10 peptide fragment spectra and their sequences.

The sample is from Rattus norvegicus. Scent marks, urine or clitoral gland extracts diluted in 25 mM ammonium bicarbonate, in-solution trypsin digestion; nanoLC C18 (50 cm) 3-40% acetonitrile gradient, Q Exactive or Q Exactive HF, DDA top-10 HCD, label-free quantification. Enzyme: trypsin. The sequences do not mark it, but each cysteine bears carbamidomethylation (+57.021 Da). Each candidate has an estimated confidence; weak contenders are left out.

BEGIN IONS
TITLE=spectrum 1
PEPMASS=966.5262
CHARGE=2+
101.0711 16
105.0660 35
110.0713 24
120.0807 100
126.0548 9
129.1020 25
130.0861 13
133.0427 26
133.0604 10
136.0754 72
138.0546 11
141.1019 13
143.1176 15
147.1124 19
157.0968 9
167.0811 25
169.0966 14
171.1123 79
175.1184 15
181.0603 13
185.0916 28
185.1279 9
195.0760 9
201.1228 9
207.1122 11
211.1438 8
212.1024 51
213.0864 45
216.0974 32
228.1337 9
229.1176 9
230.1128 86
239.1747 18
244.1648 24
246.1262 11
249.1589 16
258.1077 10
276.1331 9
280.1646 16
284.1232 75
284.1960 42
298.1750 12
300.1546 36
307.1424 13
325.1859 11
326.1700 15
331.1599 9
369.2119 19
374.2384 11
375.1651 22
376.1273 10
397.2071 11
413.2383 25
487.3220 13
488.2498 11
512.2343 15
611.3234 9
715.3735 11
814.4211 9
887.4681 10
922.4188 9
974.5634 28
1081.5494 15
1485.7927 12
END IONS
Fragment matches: y1 (147.1124) | y3 (374.2384) | y4 (487.3220) | y8 (974.5634) | y13 (1485.7927) | b2 (171.1123) | b3 (284.1960) | y1-H2O (129.1020) | y1-NH3 (130.0861) | a2 (143.1176) | int. GEP (284.1232) | int. LGE (300.1546) | int. PDL (326.1700) | int. PNY (375.1651) | int. LGEP (397.2071) | int. PNYI (488.2498) | int. PDLGE (512.2343) | int. PNYILN (715.3735) | imm(Y) (136.0754)
Candidates, best first:
1. VALYPDLGEPNYILNIK: high
Mods: none
Monoisotopic mass: 1931.0404 Da
Precursor mass error: -1.3 ppm
Explained intensity: 37%
Protein match: Apolipoprotein B-100 (Apob, Q7TMA5)
Protein's organism: Rattus norvegicus
Order taken from the database: V1-A2, P5-E9, P10-I13, N15-I16

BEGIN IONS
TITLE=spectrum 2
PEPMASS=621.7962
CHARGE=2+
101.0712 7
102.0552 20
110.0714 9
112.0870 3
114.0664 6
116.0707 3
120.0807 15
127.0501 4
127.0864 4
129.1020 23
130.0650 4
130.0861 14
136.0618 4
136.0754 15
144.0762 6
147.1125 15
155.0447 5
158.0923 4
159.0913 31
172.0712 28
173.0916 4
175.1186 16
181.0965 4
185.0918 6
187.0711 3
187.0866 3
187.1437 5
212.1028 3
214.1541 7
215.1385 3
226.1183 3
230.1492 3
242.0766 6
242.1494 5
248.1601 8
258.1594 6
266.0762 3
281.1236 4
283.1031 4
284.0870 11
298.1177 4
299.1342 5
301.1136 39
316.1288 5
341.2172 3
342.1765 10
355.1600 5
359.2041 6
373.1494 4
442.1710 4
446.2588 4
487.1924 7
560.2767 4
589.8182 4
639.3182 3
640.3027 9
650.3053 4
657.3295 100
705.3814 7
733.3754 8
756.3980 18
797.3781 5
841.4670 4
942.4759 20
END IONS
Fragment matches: y1 (175.1186) | y3 (359.2041) | y5 (560.2767) | y6 (657.3295) | y7 (756.3980) | y8 (942.4759) | b2 (172.0712) | b3 (301.1136) | b4 (487.1924) | y1-NH3 (158.0923) | y3-NH3 (342.1765) | y6-H2O (639.3182) | y6-NH3 (640.3027) | b2-NH3 (155.0447) | b3-H2O (283.1031) | b3-NH3 (284.0870) | a2 (144.0762) | int. PS (185.0918) | int. GE (187.0711) | int. NP (212.1028) | int. PSN-H2O (281.1236) | int. EW-H2O (298.1177) | int. PSN (299.1342) | int. EW (316.1288) | int. GEW (373.1494) | imm(E) (102.0552) | imm(R-NH3) (112.0870) | imm(W) (159.0913)
Candidates, best first:
1. NGEWVPSNPSR: very high
Mods: none
Monoisotopic mass: 1241.5789 Da
Precursor mass error: -0.8 ppm
Explained intensity: 62%
Order taken from the database: N1-G2, S7-N8, P9-S10

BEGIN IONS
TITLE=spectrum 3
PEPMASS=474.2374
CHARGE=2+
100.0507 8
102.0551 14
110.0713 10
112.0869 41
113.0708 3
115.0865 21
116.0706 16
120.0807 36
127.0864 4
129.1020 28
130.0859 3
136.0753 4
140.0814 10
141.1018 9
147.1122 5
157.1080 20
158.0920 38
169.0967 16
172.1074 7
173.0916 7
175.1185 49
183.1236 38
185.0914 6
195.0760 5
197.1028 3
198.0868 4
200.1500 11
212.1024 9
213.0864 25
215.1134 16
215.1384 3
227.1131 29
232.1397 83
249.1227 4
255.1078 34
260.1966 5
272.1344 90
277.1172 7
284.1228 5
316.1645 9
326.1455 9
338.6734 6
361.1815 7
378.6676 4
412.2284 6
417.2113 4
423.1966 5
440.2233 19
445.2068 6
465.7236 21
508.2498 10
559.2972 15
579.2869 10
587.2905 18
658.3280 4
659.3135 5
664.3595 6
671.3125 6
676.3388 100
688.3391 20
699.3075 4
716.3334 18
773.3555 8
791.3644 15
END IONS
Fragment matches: y1 (175.1185) | y2 (232.1397) | y3 (361.1815) | y4 (508.2498) | y5 (579.2869) | y6 (676.3388) | y6²⁺ (338.6734) | y7 (791.3644) | b2 (272.1344) | b4 (440.2233) | b5 (587.2905) | b6 (716.3334) | b7 (773.3555) | y1-H2O (157.1080) | y1-NH3 (158.0920) | y2-NH3 (215.1134) | y6-H2O (658.3280) | y6-NH3 (659.3135) | b2-NH3 (255.1078) | b4-NH3 (423.1966) | b4-NH3²⁺ (212.1024) | b6-NH3 (699.3075) | b7-NH3²⁺ (378.6676) | a4 (412.2284) | a5 (559.2972) | a6 (688.3391) | precursor-NH3²⁺ (465.7236) | int. PA-CO (141.1018) | int. PA (169.0967) | int. DP-CO (185.0914) | int. DP (213.0864) | int. FE-CO (249.1227) | int. FE (277.1172) | int. DPA (284.1228) | int. PAF (316.1645) | int. PAFE (445.2068) | imm(E) (102.0551) | imm(R-NH3) (112.0869) | imm(F) (120.0807)
Candidates, best first:
1. RDPAFEGR: very high
Mods: none
Monoisotopic mass: 946.4621 Da
Precursor mass error: -1.9 ppm
Explained intensity: 77%
Protein match: Polymeric immunoglobulin receptor (Pigr, P15083)
Protein's organism: Rattus norvegicus
Order taken from the database: none

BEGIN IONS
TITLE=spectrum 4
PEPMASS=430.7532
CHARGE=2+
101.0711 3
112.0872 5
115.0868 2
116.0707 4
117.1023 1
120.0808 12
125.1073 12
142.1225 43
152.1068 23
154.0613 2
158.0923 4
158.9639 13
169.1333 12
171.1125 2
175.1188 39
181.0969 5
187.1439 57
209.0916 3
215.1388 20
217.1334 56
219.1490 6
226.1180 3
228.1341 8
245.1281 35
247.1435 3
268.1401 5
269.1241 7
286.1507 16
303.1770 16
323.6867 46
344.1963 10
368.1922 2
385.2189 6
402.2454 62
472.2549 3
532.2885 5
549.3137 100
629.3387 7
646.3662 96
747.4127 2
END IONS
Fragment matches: y1 (175.1188) | y2 (303.1770) | y3 (402.2454) | y4 (549.3137) | y5 (646.3662) | y5²⁺ (323.6867) | y6 (747.4127) | b2 (215.1388) | y1-NH3 (158.0923) | y2-NH3 (286.1507) | y3-NH3 (385.2189) | y4-NH3 (532.2885) | y5-NH3 (629.3387) | a2 (187.1439) | int. PF-CO (217.1334) | int. FV-CO (219.1490) | int. VQ (228.1341) | int. PF (245.1281) | int. FV (247.1435) | int. PFV (344.1963) | int. PFVQ (472.2549) | imm(Q) (101.0711) | imm(R-NH3) (112.0872) | imm(F) (120.0808)
Candidates, best first:
1. LTPFVQR: very high
Mods: none
Monoisotopic mass: 859.4916 Da
Precursor mass error: +0.3 ppm
Explained intensity: 81%
Protein match: Apolipoprotein A-II (Apoa2, P04638)
Protein's organism: Rattus norvegicus
Order taken from the database: none

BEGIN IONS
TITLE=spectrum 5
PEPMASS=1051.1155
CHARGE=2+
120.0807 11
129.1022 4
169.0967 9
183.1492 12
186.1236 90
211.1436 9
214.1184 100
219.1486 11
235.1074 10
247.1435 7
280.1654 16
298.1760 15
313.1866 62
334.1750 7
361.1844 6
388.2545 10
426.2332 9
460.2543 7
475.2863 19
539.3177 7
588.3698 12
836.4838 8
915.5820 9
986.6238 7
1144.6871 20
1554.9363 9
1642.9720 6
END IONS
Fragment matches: y4 (388.2545) | y5 (475.2863) | y6 (588.3698) | y9 (915.5820) | y10 (986.6238) | y12 (1144.6871) | y16 (1554.9363) | b2 (214.1184) | b3 (313.1866) | b4 (460.2543) | y1-H2O (129.1022) | a2 (186.1236) | int. PL-CO (183.1492) | int. PL (211.1436) | int. VF-CO (219.1486) | int. FS (235.1074) | int. VF (247.1435) | int. SPL-H2O (280.1654) | int. SPL (298.1760) | int. VFS (334.1750) | imm(F) (120.0807)
Candidates, best first:
1. NVVFSPLSISAALTILSLGAK: very high
Mods: none
Monoisotopic mass: 2100.2194 Da
Precursor mass error: -1.4 ppm
Explained intensity: 91%
Protein match: Serine protease inhibitor A3L (Serpina3l, P05544)
Protein's organism: Rattus norvegicus
Order taken from the database: N1-V2, P6-I9, S10-A11, L13-I15, L18-K21

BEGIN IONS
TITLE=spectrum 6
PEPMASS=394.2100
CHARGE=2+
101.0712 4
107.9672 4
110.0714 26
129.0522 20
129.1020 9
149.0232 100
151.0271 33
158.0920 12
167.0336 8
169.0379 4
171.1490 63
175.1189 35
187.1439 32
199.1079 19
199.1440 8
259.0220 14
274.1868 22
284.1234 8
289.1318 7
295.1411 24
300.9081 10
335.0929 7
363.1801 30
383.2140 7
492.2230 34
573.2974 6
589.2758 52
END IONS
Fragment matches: y1 (175.1189) | y3 (363.1801) | y4 (492.2230) | y5 (589.2758) | y5²⁺ (295.1411) | b2 (199.1440) | y1-NH3 (158.0920) | y2-NH3 (289.1318) | a2 (171.1490) | int. PEG (284.1234)
Candidates, best first:
1. VVPEGMR: very high
Mods: none
Monoisotopic mass: 786.4058 Da
Precursor mass error: -0.5 ppm
Explained intensity: 46%
Protein match: Complement C3 (C3, P01026)
Protein's organism: Rattus norvegicus
Order taken from the database: G5-M6

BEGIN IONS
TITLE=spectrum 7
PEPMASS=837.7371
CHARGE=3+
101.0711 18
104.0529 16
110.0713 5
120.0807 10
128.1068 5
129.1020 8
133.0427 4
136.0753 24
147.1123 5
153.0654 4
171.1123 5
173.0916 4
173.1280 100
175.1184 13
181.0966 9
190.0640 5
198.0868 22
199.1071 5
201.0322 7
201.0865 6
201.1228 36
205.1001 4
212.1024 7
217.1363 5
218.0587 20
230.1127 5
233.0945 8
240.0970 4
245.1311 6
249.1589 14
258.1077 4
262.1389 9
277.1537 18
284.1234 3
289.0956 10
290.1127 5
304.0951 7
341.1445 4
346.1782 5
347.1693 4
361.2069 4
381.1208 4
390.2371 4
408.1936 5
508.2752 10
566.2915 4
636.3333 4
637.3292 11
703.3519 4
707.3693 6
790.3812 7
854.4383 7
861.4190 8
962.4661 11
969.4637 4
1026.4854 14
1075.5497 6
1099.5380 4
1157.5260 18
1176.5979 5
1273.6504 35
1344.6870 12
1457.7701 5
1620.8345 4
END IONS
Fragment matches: y1 (175.1184) | y4 (566.2915) | y5 (703.3519) | y6 (790.3812) | y7 (861.4190) | y8 (962.4661) | y9 (1075.5497) | y10 (1176.5979) | y11 (1273.6504) | y11²⁺ (637.3292) | y12 (1344.6870) | y13 (1457.7701) | y14 (1620.8345) | b2 (218.0587) | b3 (289.0956) | a2 (190.0640) | int. TMI (346.1782) | int. IYL (390.2371) | int. MIY (408.1936) | imm(Q) (101.0711) | imm(M) (104.0529) | imm(H) (110.0713) | imm(C(cam)) (133.0427) | imm(Y) (136.0753)
Candidates, best first:
1. GCAEQTMIYLAPTLTASHYLDR: very high
Mods: only the fixed ones
Monoisotopic mass: 2510.1934 Da
Precursor mass error: -1.6 ppm
Explained intensity: 37%
Order taken from the database: G1-C2, E4-I8, Y19-D21

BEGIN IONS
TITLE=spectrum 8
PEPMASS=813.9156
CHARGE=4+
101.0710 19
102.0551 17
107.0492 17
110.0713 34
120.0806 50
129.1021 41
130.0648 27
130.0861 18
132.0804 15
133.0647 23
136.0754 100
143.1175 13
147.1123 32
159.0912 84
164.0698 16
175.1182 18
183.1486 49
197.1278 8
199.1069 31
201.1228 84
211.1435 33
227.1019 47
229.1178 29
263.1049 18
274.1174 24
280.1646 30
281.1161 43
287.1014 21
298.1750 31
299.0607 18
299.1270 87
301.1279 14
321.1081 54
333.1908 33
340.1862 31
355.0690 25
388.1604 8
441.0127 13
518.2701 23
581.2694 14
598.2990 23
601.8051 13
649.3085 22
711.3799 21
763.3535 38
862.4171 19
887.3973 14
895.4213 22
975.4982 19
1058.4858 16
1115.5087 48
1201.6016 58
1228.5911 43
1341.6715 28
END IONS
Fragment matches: y1 (147.1123) | y2 (333.1908) | y4 (518.2701) | y5 (649.3085) | y6 (763.3535) | y7 (862.4171) | y8 (975.4982) | y10 (1201.6016) | b2 (229.1178) | b8 (895.4213) | b9 (1058.4858) | b10 (1115.5087) | b11 (1228.5911) | b12 (1341.6715) | y1-H2O (129.1021) | y1-NH3 (130.0861) | a2 (201.1228) | int. LP-CO (183.1486) | int. PE-CO (199.1069) | int. LP (211.1435) | int. PE (227.1019) | int. SW (274.1174) | int. PLS-H2O (280.1646) | int. PLS (298.1750) | int. WN (301.1279) | int. IPE (340.1862) | int. SWN (388.1604) | int. PLSWN (598.2990) | int. PLSWNI (711.3799) | imm(Q) (101.0710) | imm(E) (102.0551) | imm(H) (110.0713) | imm(Y) (136.0754) | imm(W) (159.0912)
Candidates, best first:
1. DILSSHNQYGILPLSWNIPELVNMGQWK: very high
Mods: none
Monoisotopic mass: 3251.6438 Da
Precursor mass error: -3.2 ppm
Explained intensity: 70%
Protein match: Complement C3 (C3, P01026)
Protein's organism: Rattus norvegicus
Order taken from the database: D1-I2, L3-Q8, P13-I18, P19-E20, G25-Q26

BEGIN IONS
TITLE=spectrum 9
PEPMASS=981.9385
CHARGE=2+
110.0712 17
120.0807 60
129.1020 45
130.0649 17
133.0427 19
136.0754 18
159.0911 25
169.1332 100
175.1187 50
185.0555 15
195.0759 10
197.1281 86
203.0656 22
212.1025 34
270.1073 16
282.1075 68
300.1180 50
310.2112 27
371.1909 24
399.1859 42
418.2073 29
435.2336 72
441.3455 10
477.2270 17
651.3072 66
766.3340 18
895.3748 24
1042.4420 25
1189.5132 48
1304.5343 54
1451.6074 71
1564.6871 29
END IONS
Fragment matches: y1 (175.1187) | y3 (435.2336) | y5 (651.3072) | y6 (766.3340) | y7 (895.3748) | y8 (1042.4420) | y9 (1189.5132) | y10 (1304.5343) | y11 (1451.6074) | y12 (1564.6871) | b2 (203.0656) | b3 (300.1180) | b4 (399.1859) | y3-NH3 (418.2073) | b2-H2O (185.0555) | b3-H2O (282.1075) | a4 (371.1909) | int. PV-CO (169.1332) | int. PV (197.1281) | int. PVL (310.2112) | imm(F) (120.0807) | imm(Y) (136.0754)
Candidates, best first:
1. DSPVLFDFFEDSEPYR: very high
Mods: none
Monoisotopic mass: 1961.8683 Da
Precursor mass error: -3.0 ppm
Explained intensity: 83%
Order taken from the database: D1-S2, S12-E13, P14-Y15

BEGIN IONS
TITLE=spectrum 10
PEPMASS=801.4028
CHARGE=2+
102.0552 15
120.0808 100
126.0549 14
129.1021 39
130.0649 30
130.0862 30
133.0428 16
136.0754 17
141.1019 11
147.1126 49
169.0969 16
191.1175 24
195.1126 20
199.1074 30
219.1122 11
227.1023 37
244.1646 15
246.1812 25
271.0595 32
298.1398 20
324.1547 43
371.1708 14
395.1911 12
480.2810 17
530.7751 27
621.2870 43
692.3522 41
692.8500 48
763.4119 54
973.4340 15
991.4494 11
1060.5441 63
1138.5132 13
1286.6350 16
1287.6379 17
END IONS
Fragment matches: y1 (147.1126) | y2 (246.1812) | y4 (480.2810) | y6 (763.4119) | y9 (1060.5441) | y9²⁺ (530.7751) | y11 (1286.6350) | y12²⁺ (692.3522) | b2 (219.1122) | y1-H2O (129.1021) | y1-NH3 (130.0862) | a2 (191.1175) | int. AP-CO (141.1019) | int. AP (169.0969) | int. PP (195.1126) | int. PE-CO (199.1074) | int. PE (227.1023) | int. EPA (298.1398) | int. PPE (324.1547) | int. PWS (371.1708) | int. APPE (395.1911) | int. PPEPAE (621.2870) | imm(E) (102.0552) | imm(F) (120.0808) | y12²⁺ M+1 (692.8500) | y11 M+1 (1287.6379)
Candidates, best first:
1. FAPPEPAEPWSFVK: very high
Mods: none
Monoisotopic mass: 1600.7926 Da
Precursor mass error: -1.0 ppm
Explained intensity: 83%
Order taken from the database: F1-A2, P4-E5, P6-E8, P9-W10, S11-F12